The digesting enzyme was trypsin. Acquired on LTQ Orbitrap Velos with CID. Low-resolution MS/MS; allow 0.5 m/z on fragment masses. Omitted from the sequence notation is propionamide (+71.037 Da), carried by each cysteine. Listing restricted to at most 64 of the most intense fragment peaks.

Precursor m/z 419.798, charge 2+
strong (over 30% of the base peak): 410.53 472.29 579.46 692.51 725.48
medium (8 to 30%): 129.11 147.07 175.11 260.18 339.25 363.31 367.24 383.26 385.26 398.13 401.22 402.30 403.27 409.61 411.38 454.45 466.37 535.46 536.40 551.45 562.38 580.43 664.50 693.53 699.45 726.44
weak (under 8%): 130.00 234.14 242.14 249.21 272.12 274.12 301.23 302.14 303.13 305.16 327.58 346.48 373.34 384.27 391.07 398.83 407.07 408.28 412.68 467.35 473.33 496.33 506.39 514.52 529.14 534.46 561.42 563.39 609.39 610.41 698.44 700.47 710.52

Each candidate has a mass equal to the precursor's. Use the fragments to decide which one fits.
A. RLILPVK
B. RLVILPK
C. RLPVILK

Chosen: C (RLPVILK). Tally of matched b and y ions: 5 for A, 4 for B and 10 for C.

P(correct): 90%
Assignments: 129.11 a1 or y1-H2O; 147.07 y1; 260.18 y2; 339.25 a3; 367.24 b3; 373.34 y3; 410.53 precursor-H2O++; 466.37 b4; 467.35 b4 isotope; 472.29 y4; 473.33 y4 isotope; 561.42 b5-H2O; 562.38 b5-NH3; 563.39 b5-NH3 isotope; 579.46 b5; 580.43 b5 isotope; 664.50 a6 or y6-H2O; 692.51 b6; 693.53 b6 isotope